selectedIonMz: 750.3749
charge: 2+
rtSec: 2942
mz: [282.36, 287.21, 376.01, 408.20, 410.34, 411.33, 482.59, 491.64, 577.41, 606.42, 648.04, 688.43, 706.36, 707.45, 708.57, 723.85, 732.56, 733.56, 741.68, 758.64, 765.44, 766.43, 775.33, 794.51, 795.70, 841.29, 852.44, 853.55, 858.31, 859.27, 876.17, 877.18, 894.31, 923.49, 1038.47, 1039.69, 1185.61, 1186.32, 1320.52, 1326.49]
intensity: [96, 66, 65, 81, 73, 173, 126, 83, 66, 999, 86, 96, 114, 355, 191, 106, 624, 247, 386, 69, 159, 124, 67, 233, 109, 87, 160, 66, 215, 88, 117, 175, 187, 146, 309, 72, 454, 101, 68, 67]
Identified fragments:
282.36,y2
410.34,y3
606.42,y5
707.45,y6
794.51,y7
923.49,y8
1038.47,y9
1185.61,y10
577.41,b6
706.36,b7
894.31,b9
775.33,b8-H2O
287.21,a4
741.68,parent-H2O++
708.57,y6 iso1
795.70,y7 iso1
Hits: {"GSGIFDESTPVQTR[Label:13C(6)]": 0.99}
Mods: a heavy SILAC label on R14 | Chemical formula: C57[13C]6H100N18O24 | Error: -0.4 ppm | Bond coverage: 8 of 13 | Protein match: Jupiter microtubule associated homolog 2 (Jpt2, Q6PGH2) | Observed mass: 1498.735 Da | Stretches of unproven order: G1-I4, P10-V11, T13-R14

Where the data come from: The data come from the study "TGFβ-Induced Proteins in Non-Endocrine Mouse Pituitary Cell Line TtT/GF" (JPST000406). Organism of origin: Mus musculus. Conditions of this sample: strain: TtT/GF; material: cultured cells; silac mix: vehicle (light) and SB431542 TGFβ receptor I inhibitor (heavy); fraction: fraction 2. Digestion enzyme: trypsin. Note that the instrument was LTQ Orbitrap. Fragment masses are of low resolution, good to about 0.5 m/z.